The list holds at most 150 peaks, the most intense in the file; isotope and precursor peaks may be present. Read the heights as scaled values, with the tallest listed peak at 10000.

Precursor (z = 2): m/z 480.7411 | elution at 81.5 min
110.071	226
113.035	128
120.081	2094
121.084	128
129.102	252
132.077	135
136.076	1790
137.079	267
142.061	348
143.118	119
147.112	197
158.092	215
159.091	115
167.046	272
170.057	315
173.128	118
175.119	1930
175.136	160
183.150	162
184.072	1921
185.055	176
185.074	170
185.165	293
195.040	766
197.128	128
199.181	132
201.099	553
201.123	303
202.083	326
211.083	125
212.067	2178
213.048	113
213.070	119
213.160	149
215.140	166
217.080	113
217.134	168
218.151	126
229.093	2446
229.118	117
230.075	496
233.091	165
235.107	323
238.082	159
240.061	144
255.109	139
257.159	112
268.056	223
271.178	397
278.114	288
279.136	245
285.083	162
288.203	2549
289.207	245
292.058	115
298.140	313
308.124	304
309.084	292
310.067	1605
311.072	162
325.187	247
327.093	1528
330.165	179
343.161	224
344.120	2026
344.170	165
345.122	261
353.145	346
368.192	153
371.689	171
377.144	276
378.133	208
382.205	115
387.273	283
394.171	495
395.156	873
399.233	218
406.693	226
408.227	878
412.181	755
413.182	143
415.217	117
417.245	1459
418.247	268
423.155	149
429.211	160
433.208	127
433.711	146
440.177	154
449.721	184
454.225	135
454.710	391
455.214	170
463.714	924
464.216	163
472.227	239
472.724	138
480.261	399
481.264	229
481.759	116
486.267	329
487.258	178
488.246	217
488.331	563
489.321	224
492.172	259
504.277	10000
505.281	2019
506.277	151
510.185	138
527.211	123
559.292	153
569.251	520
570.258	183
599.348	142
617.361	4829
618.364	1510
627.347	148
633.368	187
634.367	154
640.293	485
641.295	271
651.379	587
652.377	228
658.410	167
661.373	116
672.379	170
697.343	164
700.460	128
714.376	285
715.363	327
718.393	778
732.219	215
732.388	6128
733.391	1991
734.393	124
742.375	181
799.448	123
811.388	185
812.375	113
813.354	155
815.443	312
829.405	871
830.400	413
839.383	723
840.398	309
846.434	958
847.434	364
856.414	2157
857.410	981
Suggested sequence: NNDISELR (prob. 0.99)
Modifications: none | Calculated monoisotopic mass: 959.4672 Da | Share of listed intensity explained: 57% | Bonds covered: 7 of 7 | From protein: Biglycan (Bgn, P47853) | Organism: Rattus norvegicus | Termini: one end was not made by the enzyme
Labelled peaks:
y4	504.28
y6	732.39
y5	617.36
y2	288.20
b2	229.09
b2-NH3	212.07
b3	344.12
y4 iso1	505.28
y6 iso1	733.39
y1	175.12
b3-NH3	327.09
y5 iso1	618.36
y3	417.25
y7	846.43
y7-NH3	829.41
a2	201.10
ND internal	230.08
y2-NH3	271.18
y7 iso1	847.43
y4-H2O	486.27
y6-NH3	715.36
ND-CO internal	202.08
IS internal	201.12
y6-H2O	714.38
y3 iso1	418.25
b3 iso1	345.12
y2 iso1	289.21
p-NH3^2	472.23
NDI internal	343.16
y3-H2O	399.23
y1-NH3	158.09
ISE internal	330.17
b4-NH3	440.18
y5-H2O	599.35
p-NH3^2 iso1	472.72
b2-H2O	211.08
y6 iso2	734.39
b5-NH3	527.21
b2-NH3 iso1	213.07
IS-CO internal	173.13
DI internal	229.12
SE internal	217.08

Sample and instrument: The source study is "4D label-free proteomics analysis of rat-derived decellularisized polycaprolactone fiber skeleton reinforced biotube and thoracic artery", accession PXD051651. Taxon: Rattus norvegicus. Recorded for this sample: material: decellularized polycaprolactone fiber reinforced biotube. Proteins were subjected to digestion with trypsin. Acquisition: HCD on Orbitrap Fusion.